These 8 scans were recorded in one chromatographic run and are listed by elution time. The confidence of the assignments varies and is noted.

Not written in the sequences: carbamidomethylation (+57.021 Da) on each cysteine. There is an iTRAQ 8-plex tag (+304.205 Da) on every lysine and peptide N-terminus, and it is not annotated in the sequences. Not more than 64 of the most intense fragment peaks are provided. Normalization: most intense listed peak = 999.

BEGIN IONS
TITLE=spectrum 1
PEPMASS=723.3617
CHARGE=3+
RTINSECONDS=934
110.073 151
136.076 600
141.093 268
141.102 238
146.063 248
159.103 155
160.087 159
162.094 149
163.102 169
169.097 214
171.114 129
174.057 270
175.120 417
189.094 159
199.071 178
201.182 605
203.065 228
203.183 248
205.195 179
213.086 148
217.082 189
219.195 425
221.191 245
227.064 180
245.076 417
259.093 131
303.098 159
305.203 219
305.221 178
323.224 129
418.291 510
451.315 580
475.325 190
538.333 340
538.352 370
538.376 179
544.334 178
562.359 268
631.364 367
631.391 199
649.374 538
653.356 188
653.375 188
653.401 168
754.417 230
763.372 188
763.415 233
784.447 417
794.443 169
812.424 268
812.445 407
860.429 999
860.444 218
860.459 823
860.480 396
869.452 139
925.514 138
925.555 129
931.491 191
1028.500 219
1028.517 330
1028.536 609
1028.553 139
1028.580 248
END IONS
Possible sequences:
1. LGSSYLGSDDDTDSK | 99%
Error: -5.0 ppm
Stretches of unproven order: G7-D10
Annotation: {"451.32": "y1", "538.35": "y2", "653.38": "y3", "754.42": "y4", "869.45": "y5", "418.29": "b1", "475.33": "b2", "562.36": "b3", "649.37": "b4", "812.45": "b5", "925.51": "b6", "544.33": "b3-H2O", "631.36": "b4-H2O", "794.44": "b5-H2O", "784.45": "a5", "136.08": "imm(Y)"}

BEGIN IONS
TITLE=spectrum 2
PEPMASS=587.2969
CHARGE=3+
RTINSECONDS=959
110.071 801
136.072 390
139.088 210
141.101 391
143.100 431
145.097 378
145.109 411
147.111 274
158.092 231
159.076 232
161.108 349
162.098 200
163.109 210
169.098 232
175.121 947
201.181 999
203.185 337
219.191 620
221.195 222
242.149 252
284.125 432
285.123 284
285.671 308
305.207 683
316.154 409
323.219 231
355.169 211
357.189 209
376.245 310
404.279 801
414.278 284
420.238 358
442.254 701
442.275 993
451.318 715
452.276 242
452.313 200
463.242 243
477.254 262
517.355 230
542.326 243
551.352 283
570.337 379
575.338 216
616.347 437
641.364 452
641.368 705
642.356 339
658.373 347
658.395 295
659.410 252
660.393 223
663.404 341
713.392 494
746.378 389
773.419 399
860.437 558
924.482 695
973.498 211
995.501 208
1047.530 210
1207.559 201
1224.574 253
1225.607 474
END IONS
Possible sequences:
1. VLGEDDNPSSPIGR | 90%
Error: -20.8 ppm
Stretches of unproven order: L2-N7, P11-G13
Annotation: {"175.12": "y1", "442.28": "y4", "616.35": "y6", "713.39": "y7", "404.28": "b1", "1047.53": "b7", "158.09": "y1-NH3"}

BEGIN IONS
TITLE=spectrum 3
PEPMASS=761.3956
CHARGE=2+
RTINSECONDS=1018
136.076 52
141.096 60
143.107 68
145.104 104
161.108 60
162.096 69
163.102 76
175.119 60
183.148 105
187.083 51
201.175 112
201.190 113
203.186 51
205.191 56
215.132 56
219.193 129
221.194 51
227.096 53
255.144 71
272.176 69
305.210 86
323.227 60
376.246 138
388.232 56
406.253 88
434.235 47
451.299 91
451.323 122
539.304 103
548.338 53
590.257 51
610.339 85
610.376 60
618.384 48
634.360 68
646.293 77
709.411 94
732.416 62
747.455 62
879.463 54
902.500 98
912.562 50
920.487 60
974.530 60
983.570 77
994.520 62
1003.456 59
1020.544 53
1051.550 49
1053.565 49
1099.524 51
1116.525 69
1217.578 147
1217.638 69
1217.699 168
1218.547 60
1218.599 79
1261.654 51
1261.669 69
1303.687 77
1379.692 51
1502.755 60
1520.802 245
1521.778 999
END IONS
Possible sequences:
1. TLDIEMENPR | 90%
Error: -3.0 ppm
Protein: BSD domain-containing protein (Ahy_B04g069127, A0A444ZBT0)
Residues: 334-343
Taxon: Arachis hypogaea
Stretches of unproven order: M6-N8
Annotation: {"175.12": "y1", "272.18": "y2", "646.29": "y5", "1003.46": "y8", "1116.53": "y9", "406.25": "b1", "634.36": "b3", "747.46": "b4", "255.14": "y2-NH3", "1099.52": "y9-NH3", "1521.78": "p", "305.21": "cleaved tag"}

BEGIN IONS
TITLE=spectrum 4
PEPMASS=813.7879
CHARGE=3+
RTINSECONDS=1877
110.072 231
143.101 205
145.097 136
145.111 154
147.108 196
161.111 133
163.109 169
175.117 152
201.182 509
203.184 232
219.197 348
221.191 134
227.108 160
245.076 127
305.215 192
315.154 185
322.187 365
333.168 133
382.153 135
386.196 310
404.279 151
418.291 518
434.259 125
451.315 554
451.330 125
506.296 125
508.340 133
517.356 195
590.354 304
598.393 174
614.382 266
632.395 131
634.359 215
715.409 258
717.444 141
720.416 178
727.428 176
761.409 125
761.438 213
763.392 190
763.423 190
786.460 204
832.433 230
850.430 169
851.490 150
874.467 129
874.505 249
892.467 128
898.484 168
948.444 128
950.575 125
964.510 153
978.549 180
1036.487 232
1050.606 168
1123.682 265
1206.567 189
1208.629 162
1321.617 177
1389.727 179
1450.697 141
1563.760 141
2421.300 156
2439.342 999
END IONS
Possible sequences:
1. IVGFEVTPNSINHEFK | 90%
Error: -0.0 ppm
Stretches of unproven order: G3-T7, P8-I11, N12-H13
Annotation: {"451.32": "y1", "598.39": "y2", "727.43": "y3", "978.55": "y5", "1389.73": "y9", "418.29": "b1", "517.36": "b2", "1050.61": "b7", "2439.34": "p", "110.07": "imm(H)"}

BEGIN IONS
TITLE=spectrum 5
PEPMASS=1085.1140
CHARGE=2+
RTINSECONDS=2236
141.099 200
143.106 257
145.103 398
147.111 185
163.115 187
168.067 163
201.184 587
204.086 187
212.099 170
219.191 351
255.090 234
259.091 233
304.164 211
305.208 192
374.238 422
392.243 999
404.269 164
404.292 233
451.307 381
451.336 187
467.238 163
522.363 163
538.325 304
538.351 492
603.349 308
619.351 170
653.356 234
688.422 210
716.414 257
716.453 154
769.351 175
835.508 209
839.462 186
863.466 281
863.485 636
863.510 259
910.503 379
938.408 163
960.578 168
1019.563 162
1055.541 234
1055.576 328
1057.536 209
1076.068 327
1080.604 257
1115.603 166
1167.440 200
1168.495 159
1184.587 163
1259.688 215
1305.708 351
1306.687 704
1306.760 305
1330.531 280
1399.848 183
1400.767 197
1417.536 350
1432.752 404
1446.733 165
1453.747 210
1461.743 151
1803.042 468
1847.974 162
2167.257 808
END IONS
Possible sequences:
1. SPNLFPEGLAWDSK | 99%
Error: +18.8 ppm
Stretches of unproven order: P2-N3, P6-E7, G8-L9, W11-D12, S13-K14
Annotation: {"538.35": "y2", "839.46": "y4", "910.50": "y5", "1080.60": "y7", "1306.69": "y9", "1453.75": "y10", "392.24": "b1", "603.35": "b3", "716.41": "b4", "863.49": "b5", "1259.69": "b9", "688.42": "a4", "1076.07": "p-H2O(2+)"}

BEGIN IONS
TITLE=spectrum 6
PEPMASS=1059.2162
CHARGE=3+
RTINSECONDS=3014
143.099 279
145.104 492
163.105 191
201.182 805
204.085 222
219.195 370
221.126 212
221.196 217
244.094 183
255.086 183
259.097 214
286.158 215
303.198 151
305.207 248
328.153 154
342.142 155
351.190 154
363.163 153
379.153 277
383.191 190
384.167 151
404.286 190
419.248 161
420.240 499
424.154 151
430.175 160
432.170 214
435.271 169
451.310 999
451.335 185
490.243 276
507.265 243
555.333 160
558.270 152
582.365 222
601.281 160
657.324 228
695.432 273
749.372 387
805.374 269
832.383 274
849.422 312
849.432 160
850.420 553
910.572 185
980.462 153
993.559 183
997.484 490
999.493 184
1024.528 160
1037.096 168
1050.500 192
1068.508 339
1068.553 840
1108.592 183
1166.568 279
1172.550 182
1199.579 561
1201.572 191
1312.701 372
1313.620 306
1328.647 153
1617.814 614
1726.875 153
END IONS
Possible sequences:
1. DSQNTFAMLTTFNEVDM(ox)TNLMK | 80%
2. DSQNTFAM(ox)LTTFNEVDMTNLMK | 10%
The doubt is over which residue is modified.
Annotation for the first candidate: {"451.31": "y1", "582.37": "y2", "695.43": "y3", "420.24": "b1", "507.27": "b2", "749.37": "b4", "850.42": "b5", "997.48": "b6", "1068.51": "b7", "1199.58": "b8", "1108.59": "y7-CH4SO", "980.46": "b6-NH3", "1050.50": "b7-H2O", "363.16": "internal-NTF"}

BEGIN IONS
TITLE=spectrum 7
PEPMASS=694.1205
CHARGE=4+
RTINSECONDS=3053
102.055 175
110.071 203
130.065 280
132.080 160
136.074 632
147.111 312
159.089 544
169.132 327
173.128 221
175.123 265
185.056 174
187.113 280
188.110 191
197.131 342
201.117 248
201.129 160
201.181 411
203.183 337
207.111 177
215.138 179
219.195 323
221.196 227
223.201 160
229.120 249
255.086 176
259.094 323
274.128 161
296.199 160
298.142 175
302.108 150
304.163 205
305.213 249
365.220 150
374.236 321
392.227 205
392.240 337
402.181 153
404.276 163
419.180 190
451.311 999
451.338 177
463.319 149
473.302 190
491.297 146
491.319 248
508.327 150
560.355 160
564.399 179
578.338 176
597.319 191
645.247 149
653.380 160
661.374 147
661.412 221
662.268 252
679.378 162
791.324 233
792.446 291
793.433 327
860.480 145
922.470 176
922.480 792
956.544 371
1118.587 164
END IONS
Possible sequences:
1. SVSTNEPVVSVDWLYDNLK | 99%
Error: -9.6 ppm
Stretches of unproven order: P7-V8, V9-L14, Y15-N17
Annotation: {"451.31": "y1", "564.40": "y2", "956.54": "y5", "392.24": "b1", "491.32": "b2", "578.34": "b3", "679.38": "b4", "793.43": "b5", "922.48": "b6", "1118.59": "b8", "661.41": "y3-NH3", "473.30": "b2-H2O", "661.37": "b4-H2O", "463.32": "a2", "597.32": "internal-PVVSVD", "102.06": "imm(E)", "136.07": "imm(Y)", "159.09": "imm(W)", "305.21": "cleaved tag"}

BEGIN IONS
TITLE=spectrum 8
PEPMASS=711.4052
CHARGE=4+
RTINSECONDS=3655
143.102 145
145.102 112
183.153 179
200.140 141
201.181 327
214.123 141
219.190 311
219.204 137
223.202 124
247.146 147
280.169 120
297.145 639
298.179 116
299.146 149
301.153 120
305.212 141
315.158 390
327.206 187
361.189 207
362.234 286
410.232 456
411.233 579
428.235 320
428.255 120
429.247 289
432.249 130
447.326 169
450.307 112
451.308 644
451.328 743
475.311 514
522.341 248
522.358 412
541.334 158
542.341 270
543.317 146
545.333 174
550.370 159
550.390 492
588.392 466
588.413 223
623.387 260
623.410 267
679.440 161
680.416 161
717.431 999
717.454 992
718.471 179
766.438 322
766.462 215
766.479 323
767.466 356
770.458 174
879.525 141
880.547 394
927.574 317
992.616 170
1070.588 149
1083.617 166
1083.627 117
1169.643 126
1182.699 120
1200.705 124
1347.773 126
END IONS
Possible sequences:
1. GLIEPISSVFVNLVNADFTAK | 99%
Error: -6.5 ppm
Stretches of unproven order: P5-I6, S7-V9, V11-L13, N15-D17
Annotation: {"451.31": "y1", "522.36": "y2", "623.41": "y3", "770.46": "y4", "1070.59": "y7", "1169.64": "y8", "362.23": "b1", "475.31": "b2", "588.39": "b3", "717.45": "b4", "927.57": "b6", "1200.71": "b9", "1347.77": "b10", "1083.63": "b8-H2O", "1182.70": "b9-H2O", "447.33": "a2", "305.21": "cleaved tag"}

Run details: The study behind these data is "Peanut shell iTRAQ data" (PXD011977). organism=Arachis hypogaea. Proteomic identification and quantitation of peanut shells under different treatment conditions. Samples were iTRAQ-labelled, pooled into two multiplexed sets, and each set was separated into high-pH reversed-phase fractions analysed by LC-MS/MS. Experimental condition: run type: fraction series; material: shell; extract: high-pH reversed-phase peptide fraction; itraq channels: mixed treatment conditions. The protease used was trypsin. The peptides were measured on TripleTOF 5600.